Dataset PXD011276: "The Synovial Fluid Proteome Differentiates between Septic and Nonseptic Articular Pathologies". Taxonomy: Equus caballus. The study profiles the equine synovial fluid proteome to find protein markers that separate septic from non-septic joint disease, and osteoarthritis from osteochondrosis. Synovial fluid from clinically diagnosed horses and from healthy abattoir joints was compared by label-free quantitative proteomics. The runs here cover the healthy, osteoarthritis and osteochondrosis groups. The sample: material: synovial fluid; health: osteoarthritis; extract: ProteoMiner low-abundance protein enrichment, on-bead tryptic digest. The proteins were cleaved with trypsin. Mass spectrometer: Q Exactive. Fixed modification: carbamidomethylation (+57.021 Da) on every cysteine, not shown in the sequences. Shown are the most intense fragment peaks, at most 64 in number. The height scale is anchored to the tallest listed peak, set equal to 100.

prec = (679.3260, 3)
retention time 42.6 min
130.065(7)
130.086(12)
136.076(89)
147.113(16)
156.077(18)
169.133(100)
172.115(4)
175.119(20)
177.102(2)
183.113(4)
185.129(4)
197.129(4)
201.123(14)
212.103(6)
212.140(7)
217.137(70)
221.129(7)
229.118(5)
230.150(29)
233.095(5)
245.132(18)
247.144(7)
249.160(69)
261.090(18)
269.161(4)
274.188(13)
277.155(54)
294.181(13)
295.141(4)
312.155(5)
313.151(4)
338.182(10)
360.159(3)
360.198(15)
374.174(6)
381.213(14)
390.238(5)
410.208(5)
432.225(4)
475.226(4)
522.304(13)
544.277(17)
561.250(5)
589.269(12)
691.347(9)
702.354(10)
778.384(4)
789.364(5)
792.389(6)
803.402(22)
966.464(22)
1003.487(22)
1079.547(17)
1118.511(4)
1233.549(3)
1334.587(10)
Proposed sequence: IMEVTKTDDPNTFYSFK
Conf.: 99%
PTMs: none | Monoisotopic mass: 2034.9608 Da | Precursor mass error: -2.3 ppm | Intensity explained: 53% | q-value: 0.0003 | Protein: Thiol proteinase inhibitor (KNG1, A0A5F5PUE2) | Position in protein: 58-74 | Organism: Equus caballus | Observed mass: 2034.956 Da
Peaks accounted for: 147.113 y1, 294.181 y2, 381.213 y3, 544.277 y4, 691.347 y5, 792.389 y6, 1003.487 y8, 1118.511 y9, 1233.549 y10, 1334.587 y11, 245.132 b2, 374.174 b3, 130.086 y1-NH3, 277.155 y2-NH3, 217.137 a2, 183.113 int. VT-H2O, 201.123 int. VT, 212.103 int. PN, 212.140 int. TK-H2O, 229.118 int. EV, 230.150 int. TK, 233.095 int. ME-CO, 261.090 int. ME, 295.141 int. PNT-H2O, 313.151 int. PNT, 360.159 int. MEV, 136.076 immonium Y
Likely co-fragmented peptide: IYLYTLNDNAR, 2+, precursor 678.35. Ions: 175.119 y1, 360.198 y3, 390.238 b3, 475.226 y4, 589.269 y5, 702.354 y6, 803.402 y7, 966.464 y8, 1079.547 y9